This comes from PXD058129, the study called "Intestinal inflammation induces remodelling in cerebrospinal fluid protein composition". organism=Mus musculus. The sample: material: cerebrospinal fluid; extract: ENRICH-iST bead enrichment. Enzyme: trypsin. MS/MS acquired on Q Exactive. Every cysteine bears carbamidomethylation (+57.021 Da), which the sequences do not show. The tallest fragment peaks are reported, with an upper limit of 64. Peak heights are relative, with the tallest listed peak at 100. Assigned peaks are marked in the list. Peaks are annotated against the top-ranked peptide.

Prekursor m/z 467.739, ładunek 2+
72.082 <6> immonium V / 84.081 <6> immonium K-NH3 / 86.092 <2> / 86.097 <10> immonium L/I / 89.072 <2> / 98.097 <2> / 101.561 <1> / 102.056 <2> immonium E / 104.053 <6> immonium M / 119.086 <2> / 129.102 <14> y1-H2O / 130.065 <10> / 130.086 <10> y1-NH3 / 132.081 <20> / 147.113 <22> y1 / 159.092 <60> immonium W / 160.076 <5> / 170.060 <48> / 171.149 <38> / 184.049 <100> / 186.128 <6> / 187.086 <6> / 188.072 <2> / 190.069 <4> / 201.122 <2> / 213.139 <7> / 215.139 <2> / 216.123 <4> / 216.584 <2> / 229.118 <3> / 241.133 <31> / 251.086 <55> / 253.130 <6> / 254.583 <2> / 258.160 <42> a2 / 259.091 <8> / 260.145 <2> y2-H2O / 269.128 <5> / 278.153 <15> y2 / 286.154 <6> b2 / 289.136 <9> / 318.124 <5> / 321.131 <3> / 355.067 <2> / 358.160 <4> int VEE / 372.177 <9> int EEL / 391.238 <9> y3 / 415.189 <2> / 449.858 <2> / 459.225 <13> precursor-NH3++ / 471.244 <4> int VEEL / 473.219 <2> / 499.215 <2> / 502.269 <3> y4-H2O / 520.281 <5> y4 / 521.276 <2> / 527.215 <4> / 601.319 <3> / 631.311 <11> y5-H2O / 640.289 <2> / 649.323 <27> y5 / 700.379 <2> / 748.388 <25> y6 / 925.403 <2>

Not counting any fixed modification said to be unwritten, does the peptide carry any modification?
Modifications to report: none.

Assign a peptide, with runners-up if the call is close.
WVEELMK
ID confidence: 99%

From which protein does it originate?
Autotaxin (Enpp2, Q9R1E6), residues 814 to 820.

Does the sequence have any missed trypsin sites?
There are none.

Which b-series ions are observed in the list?
b2.

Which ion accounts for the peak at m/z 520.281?
What appears at m/z 520.281 is y4, namely the last 4 residues (ELMK), charge 1+.